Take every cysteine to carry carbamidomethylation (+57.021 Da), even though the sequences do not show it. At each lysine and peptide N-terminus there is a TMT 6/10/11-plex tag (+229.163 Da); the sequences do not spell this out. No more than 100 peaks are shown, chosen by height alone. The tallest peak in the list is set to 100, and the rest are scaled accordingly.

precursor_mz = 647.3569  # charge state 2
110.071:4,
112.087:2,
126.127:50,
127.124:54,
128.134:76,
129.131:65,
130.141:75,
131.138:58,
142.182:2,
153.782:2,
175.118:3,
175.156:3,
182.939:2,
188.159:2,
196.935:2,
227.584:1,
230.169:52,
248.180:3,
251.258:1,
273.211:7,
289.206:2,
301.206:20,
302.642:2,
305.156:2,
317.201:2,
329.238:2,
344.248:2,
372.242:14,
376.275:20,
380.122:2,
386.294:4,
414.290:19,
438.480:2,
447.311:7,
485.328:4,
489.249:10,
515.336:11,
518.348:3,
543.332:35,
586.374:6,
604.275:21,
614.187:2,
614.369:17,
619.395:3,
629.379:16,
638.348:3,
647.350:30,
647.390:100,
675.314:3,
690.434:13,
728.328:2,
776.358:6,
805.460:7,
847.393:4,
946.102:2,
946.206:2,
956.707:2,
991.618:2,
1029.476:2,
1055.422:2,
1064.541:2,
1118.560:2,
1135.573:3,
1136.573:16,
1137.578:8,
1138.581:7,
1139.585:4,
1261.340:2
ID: SGDN[Deamidated]ATAAK [confident]
Error: +1.1 ppm
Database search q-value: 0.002
Taxon: Chlamydomonas reinhardtii
Precursor neutral mass: 1292.699 Da
Order taken from the database: G2-D3
Peaks accounted for: 376.275 (y1); 447.311 (y2); 518.348 (y3); 619.395 (y4); 690.434 (y5); 805.460 (y6); 317.201 (b1); 489.249 (b3); 604.275 (b4); 675.314 (b5); 776.358 (b6); 847.393 (b7); 289.206 (a1); 638.348 (parent-H2O++); 647.350 (parent++); 230.169 (cleaved tag); 126.127 (reporter ion); 127.124 (reporter ion); 128.134 (reporter ion); 129.131 (reporter ion); 130.141 (reporter ion); 131.138 (reporter ion)

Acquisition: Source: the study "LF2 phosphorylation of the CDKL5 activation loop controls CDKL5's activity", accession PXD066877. Source organism: Chlamydomonas reinhardtii. The protein sample was treated with trypsin for digestion. Fragmentation technique: HCD.